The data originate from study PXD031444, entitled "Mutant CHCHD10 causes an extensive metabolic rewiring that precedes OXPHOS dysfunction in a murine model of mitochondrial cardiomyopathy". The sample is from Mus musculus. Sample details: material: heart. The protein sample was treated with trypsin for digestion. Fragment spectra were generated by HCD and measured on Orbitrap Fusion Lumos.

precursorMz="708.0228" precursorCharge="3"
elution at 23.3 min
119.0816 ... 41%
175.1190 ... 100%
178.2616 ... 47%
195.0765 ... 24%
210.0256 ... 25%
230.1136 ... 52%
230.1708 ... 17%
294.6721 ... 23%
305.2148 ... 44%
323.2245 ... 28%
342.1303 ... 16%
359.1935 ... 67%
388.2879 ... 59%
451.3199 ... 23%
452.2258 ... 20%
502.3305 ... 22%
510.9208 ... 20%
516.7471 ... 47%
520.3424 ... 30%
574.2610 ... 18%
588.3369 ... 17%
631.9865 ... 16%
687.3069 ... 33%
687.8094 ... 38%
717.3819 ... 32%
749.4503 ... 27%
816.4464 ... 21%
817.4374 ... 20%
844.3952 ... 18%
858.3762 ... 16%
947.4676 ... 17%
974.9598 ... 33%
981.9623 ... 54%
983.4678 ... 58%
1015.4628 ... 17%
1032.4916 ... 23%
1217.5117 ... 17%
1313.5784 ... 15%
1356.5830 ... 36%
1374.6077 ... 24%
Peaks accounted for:
- 175.12: y1+
- 359.19: y5++
- 230.11: b2+
- 516.75: y8++
- 305.21: tag ion
- 687.81: y11++ M+1
- 1356.58: y11-NH3+
- 687.31: y11++
- 717.38: y5+
- 520.34: internal SK(+304.21)
- 749.45: b4+
- 294.67: y4++
- 1032.49: y8+
- 502.33: internal SK(+304.21)-H2O
- 452.23: y7++
- 574.26: y9++
- 1015.46: y8-NH3+
- 588.34: y4+
- 342.13: internal PED
Peptide: TQSK(+304.21)PEDEADEWARR
Assignment confidence: very strong
Lower-ranked matches: none close
Modifications: a TMTpro tag on K4 | Chemical formula: C83[13C]7H141N25[15N]2O32 | Error: +2.6 ppm | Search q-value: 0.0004 | Order taken from the database: T1-Q2, S3-K4, P5-E6, A9-D10, W12-R14